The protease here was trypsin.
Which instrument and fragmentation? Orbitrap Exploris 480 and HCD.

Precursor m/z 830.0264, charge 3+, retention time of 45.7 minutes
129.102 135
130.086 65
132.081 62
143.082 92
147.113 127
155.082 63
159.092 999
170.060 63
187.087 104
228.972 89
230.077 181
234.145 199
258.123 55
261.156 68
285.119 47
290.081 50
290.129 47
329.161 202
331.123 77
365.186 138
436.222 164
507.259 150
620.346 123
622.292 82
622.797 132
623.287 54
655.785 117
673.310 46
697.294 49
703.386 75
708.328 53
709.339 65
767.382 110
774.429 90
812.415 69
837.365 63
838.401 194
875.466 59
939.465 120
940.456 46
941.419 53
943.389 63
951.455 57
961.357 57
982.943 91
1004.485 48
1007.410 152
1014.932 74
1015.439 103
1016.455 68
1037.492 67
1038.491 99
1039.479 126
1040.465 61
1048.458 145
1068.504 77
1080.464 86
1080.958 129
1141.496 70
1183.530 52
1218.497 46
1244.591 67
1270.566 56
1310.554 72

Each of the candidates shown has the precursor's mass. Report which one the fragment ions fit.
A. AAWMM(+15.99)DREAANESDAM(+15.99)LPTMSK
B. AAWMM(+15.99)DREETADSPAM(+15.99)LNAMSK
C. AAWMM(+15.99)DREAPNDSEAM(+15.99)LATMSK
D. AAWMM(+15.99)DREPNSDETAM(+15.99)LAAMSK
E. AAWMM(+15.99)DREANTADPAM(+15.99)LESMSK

Candidate D.

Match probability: 0.90
Close rivals: AAWM(+15.99)MDREPNSDETAM(+15.99)LAAMSK (prob. 0.10)
Assignments under the best match:
y1+ 147.113
y2+ 234.145
y3+ 365.186
y4+ 436.222
y5+ 507.259
y6+ 620.346
y7+ 767.382
y9+ 939.465
y10+ 1068.504
y11+ 1183.530
y12+ 1270.566
y17++ 941.419
y18++ 1014.932
y19++ 1080.464
b2+ 143.082
b3+ 329.161
b8+ 1007.410
b10+ 1218.497
y1-H2O+ 129.102
y1-NH3+ 130.086
y7-CH4SO+ 703.386
y9-CH4SO+ 875.466
y18-CH4SO++ 982.943
y19-CH4SO++ 1048.458
b9-CH4SO+ 1040.465
int AW 258.123
immonium W 159.092
y18++ isotope 1015.439
y19++ isotope 1080.958